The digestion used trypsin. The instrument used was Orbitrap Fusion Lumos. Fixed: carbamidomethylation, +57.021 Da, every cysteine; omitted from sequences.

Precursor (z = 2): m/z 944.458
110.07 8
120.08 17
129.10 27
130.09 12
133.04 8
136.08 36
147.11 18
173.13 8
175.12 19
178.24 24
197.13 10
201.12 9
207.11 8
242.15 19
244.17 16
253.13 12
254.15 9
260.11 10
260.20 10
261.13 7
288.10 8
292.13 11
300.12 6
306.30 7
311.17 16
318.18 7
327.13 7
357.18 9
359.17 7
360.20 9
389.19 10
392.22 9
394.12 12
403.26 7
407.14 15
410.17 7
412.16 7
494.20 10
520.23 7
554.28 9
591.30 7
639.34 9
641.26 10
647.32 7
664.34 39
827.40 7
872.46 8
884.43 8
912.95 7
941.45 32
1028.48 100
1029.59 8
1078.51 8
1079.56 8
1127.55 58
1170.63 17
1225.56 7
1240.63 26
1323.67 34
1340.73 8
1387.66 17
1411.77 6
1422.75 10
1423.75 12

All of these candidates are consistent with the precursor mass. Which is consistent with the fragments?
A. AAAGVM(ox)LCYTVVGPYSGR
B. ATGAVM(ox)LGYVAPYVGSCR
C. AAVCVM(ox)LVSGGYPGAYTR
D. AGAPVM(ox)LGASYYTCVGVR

Choice C (AAVCVM(ox)LVSGGYPGAYTR). The counts of b and y ions that match are 1 for A, 1 for B, 10 for C and 1 for D.

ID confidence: 0.99
Peak labels: y1 (175.12), y6 (664.34), y7 (827.40), y8 (884.43), y9 (941.45), y10 (1028.48), y11 (1127.55), y12 (1240.63), y13 (1387.66), b3 (242.15), y6-NH3 (647.32), y13-CH4SO (1323.67), y14-CH4SO (1422.75), int GAY (292.13), int VCV (359.17), int VM(ox)L (360.20), int CVM(ox) (407.14), int CVM(ox)L (520.23), immonium C(cam) (133.04), immonium Y (136.08), y14-CH4SO M+1 (1423.75)